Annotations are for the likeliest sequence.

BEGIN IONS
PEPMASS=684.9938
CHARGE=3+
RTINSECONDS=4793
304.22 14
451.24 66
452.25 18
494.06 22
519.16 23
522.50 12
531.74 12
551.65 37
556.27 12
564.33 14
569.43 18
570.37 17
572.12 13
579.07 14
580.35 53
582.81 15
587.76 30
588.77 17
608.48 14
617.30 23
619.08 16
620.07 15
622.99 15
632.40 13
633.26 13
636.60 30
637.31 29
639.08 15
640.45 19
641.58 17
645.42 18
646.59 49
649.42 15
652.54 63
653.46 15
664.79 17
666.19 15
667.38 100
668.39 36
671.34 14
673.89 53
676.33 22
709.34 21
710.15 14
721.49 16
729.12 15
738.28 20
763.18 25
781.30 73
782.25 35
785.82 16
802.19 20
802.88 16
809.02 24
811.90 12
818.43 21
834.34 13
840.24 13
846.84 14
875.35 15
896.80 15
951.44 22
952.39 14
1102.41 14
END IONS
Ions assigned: 304.22 = y_2, 519.16 = y_4, 666.19 = y_5, 781.30 = y_6, 951.44 = y_8, 569.43 = y_10 2+, 709.34 = y_12 2+, 1102.41 = b_7, 551.65 = b_7 2+, 580.35 = b_8 2+, 587.76 = b_9-H3PO4 2+, 645.42 = b_10-H3PO4 2+, 818.43 = y_14 2+ or b_5-H3PO4, 875.35 = b_13 2+ or b_6-H3PO4, 652.54 = parent-H3PO4 3+, 782.25 = y_6 isotope, 952.39 = y_8 isotope
Call: [+304.2071]-IMSS[+79.9663]IGEGIDFSQER
Posterior probability: 55%
Alternative assignments: [+304.2071]-IMS[+79.9663]SIGEGIDFSQER (confidence 35%)
Protein match: Ankyrin repeat and SAM domain-containing protein 1A (ANKS1A, Q92625)
Protein's organism: Homo sapiens
Precursor neutral mass: 2051.960 Da

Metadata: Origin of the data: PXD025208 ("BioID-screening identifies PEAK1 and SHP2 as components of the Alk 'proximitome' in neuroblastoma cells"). The sample comes from Homo sapiens. Conditions of this sample: strain: neuroblastoma cell line expressing inducible ALK-BirA*; material: cells; extract: streptavidin pull-down of biotinylated proteins. The proteins had been digested by trypsin. Spectra were recorded on Orbitrap Fusion Lumos using CID fragmentation. Low-resolution MS/MS; allow 0.5 m/z on fragment masses.